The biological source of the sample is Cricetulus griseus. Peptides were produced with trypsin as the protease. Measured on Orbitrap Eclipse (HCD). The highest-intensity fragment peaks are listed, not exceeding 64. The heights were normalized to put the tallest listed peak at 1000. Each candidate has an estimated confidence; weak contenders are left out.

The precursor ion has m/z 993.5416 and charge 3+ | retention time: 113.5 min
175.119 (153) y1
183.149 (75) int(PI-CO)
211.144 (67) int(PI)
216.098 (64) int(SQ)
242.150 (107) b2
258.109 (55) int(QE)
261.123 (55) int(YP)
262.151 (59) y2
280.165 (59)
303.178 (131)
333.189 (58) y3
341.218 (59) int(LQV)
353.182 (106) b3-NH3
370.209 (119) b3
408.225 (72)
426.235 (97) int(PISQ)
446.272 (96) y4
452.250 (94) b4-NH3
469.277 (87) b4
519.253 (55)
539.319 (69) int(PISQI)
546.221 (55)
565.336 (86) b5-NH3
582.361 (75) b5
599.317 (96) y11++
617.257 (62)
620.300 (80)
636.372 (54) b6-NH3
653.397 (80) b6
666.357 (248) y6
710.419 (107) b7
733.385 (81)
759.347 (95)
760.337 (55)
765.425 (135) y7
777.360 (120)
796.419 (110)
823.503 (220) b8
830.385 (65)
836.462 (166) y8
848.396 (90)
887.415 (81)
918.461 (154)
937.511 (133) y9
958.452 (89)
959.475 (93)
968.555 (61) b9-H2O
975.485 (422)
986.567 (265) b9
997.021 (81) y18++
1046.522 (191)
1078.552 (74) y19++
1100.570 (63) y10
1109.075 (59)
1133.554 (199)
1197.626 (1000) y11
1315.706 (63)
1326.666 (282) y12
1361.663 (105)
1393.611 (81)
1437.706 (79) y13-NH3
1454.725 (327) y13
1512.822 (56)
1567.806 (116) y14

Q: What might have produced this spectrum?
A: QLQVLAGIYPISQIQEPYTAVGYLASR, 0.99
Likely also present: YMNPATVAPDAFDIIDLSAGGQLTTDQR (3+), giving 303.178: y2, 519.253: y4, 620.300: y5, 733.385: y6, 777.360: b7, 848.396: b8, 918.461: y8, 975.485: y9, 1046.522: y10, 1133.554: y11, 1361.663: y13, 1393.611: b13